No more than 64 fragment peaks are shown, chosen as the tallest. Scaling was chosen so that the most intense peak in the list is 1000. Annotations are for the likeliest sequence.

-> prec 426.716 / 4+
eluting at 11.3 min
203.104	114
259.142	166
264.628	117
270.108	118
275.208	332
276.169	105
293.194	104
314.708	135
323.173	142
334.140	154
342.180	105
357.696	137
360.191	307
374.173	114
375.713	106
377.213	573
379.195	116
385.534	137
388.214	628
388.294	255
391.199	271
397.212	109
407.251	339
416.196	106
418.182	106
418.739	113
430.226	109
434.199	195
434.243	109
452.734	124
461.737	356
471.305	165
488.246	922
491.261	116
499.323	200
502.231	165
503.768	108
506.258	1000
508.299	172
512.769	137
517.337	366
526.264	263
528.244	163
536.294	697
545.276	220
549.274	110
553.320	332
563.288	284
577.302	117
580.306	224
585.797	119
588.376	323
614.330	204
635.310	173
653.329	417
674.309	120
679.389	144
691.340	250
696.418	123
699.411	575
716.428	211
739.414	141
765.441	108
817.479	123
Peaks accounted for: 276.169 (y2 +TR), 377.213 (y3 +T), 506.258 (y4 +E), 653.329 (y5 +F), 407.251 (b3 +RIH), 536.294 (b4 +E), 397.212 (b6^2+ +KE), 461.737 (b7^2+ +E), 526.264 (b8^2+ +E), 259.142 (y2-NH3), 360.191 (y3-NH3), 488.246 (y4-H2O), 635.310 (y5-H2O), 388.214 (b6-H2O^2+), 452.734 (b7-H2O^2+), 508.299 (a4), 203.104 (internal TT)
Suggested sequence: RIHEKEEEFETTR 99%
Modifications: none
Elemental formula: C72H114N22O26
Calculated monoisotopic mass: 1702.8275 Da
Cleavages seen: 8 of 12
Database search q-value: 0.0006
Measured neutral mass: 1702.835 Da

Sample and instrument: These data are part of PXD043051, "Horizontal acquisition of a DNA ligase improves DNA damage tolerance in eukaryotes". Sample organism: Adineta vaga. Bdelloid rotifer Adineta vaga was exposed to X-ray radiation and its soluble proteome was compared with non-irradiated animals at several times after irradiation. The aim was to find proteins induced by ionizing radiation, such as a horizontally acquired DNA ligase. The sample: material: whole animal soluble protein extract. The peptides come from proteins digested with trypsin. These spectra were measured on timsTOF Pro.